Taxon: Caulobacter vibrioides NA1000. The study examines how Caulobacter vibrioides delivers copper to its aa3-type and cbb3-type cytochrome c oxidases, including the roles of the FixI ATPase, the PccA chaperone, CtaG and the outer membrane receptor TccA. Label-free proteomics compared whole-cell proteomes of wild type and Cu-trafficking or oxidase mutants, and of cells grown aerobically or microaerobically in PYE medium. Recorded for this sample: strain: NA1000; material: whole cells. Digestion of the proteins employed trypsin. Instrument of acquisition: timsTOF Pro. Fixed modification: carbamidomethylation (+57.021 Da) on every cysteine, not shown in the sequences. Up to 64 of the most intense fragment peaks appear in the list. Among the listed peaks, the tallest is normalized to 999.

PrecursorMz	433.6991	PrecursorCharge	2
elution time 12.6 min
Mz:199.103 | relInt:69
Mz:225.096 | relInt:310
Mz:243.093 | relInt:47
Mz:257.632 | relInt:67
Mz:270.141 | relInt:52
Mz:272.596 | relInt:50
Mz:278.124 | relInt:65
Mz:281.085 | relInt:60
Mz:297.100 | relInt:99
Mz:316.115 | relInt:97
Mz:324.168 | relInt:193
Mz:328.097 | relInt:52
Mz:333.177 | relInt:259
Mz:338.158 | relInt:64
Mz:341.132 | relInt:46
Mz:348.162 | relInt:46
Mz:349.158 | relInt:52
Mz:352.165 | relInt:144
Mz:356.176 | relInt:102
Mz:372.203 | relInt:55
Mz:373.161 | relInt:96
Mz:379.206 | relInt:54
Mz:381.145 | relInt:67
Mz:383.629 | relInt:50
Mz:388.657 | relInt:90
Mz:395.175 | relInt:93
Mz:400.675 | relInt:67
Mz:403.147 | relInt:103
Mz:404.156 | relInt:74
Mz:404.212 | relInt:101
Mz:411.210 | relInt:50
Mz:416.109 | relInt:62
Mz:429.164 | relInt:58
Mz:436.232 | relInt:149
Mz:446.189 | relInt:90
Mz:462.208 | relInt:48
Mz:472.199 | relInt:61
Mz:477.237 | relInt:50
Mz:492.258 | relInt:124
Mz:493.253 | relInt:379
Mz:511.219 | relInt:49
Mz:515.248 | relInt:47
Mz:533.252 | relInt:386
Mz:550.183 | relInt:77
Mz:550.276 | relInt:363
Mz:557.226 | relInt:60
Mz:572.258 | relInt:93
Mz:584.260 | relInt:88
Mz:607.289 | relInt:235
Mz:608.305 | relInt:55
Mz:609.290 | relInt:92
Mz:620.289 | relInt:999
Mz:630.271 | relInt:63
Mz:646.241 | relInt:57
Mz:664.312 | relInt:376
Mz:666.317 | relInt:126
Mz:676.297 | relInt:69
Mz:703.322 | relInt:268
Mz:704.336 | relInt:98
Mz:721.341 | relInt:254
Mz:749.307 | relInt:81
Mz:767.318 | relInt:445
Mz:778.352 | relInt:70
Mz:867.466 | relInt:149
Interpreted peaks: {"y3": 333.177, "y4": 404.212, "y5": 533.252, "y6": 620.289, "y7": 767.318, "y5-H2O": 515.248, "y7-CH4SO": 703.322, "y7-H2O": 749.307, "EAD internal": 316.115, "SEAD internal": 403.147}
Suggested sequence: VM[Oxidation]SEADAK (90%)
Modified residues: oxidation on M2
Elemental formula: C34H59N9O15S
Theoretical neutral mass: 865.3851 Da
Mass error: -1.7 ppm
Species: Caulobacter vibrioides
Residues whose order the peaks leave open: D6-K8